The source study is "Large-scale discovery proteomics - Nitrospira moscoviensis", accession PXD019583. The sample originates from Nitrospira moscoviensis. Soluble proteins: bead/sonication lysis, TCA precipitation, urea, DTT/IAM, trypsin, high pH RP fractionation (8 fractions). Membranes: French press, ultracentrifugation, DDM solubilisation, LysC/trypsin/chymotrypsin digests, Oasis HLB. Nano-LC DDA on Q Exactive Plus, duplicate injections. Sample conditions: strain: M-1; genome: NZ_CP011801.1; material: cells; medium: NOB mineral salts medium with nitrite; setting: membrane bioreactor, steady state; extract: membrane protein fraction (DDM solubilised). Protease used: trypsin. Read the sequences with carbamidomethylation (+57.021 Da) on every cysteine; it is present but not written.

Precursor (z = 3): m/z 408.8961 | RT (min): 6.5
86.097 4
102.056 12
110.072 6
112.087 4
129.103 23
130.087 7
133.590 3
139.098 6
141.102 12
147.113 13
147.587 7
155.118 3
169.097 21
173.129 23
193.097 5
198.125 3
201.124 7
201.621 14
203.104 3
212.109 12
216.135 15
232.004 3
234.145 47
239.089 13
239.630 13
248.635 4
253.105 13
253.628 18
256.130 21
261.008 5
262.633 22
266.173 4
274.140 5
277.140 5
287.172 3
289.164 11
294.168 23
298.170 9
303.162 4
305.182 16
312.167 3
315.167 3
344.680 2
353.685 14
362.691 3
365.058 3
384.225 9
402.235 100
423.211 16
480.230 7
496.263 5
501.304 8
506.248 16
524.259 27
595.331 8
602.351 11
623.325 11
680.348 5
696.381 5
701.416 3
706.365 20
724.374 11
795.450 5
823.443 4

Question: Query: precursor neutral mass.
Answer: Applying (m/z − 1.00728) × 3 yields 1223.666 Da.

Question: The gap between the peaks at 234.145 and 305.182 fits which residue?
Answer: The gap is 71.037, which matches alanine (A), residue mass 71.037.

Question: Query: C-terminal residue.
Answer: Residue: lysine (K).

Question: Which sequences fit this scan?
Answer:
1. RHETVTVPASK: 99%

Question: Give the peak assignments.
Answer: 402.235 (y4+), 234.145 (y2+), 524.259 (b4+), 294.168 (b2+), 173.129 (int. TV-CO), 129.103 (y1-H2O+), 262.633 (b4++), 169.097 (int. PA), 256.130 (int. PAS), 706.365 (b6-H2O+), 253.628 (b4-H2O++), 305.182 (y3+), 506.248 (b4-H2O+), 423.211 (b3+), 216.135 (y2-H2O+), 353.685 (b6-H2O++), 201.621 (y4++), 147.113 (y1+), 102.056 (imm(E)), 141.102 (int. PA-CO), 212.109 (b3++), 623.325 (b5+), 724.374 (b6+), 602.351 (y6+), 384.225 (y4-H2O+), 501.304 (y5+), 595.331 (a5+), 130.087 (y1-NH3+), 147.587 (b2++), 201.124 (int. TV), 110.072 (imm(H)), 496.263 (a4+), 795.450 (a7+), 696.381 (a6+), 277.140 (b2-NH3+), 112.087 (imm(R-NH3)), 823.443 (b7+), 303.162 (b5-H2O++), 266.173 (a2+), 312.167 (b5++), 203.104 (b3-H2O++), 287.172 (y3-H2O+), 701.416 (y7+), 362.691 (b6++)